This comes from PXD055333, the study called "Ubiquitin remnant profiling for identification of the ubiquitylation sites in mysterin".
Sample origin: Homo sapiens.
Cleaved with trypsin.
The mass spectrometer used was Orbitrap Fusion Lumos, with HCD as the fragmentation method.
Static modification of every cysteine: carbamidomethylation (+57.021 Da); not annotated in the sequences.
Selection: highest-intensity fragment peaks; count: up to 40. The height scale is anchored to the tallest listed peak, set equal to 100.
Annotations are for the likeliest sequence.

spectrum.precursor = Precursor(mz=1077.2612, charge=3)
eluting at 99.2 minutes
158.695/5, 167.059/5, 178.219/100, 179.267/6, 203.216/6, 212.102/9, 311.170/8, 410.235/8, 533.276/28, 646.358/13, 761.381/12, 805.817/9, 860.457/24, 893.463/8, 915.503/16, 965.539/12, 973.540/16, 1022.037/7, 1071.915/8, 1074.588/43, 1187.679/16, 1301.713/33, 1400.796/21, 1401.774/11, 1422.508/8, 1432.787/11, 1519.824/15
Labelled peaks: y5 = 533.276 | y6 +L = 646.358 | y7 +D = 761.381 | y8 +V = 860.457 | y9 +L = 973.540 | y10 +T = 1074.588 | y11 +L = 1187.679 | y12 +N = 1301.713 | y13 +V = 1400.796 | b12 = 1432.787 | b13 +S = 1519.824 | b16^2+ +PNV = 915.503 | internal-PN = 212.102 | internal-PNV = 311.170
Peptide call: GVSPEPIHLK(+114.04)IFSPNVVNLTLVDLPGMTK (confidence 90%)
Mass error: +1.1 ppm | Share of listed intensity explained: 58% | Backbone bonds with an ion: 11 of 28 | Measured neutral mass: 3228.762 Da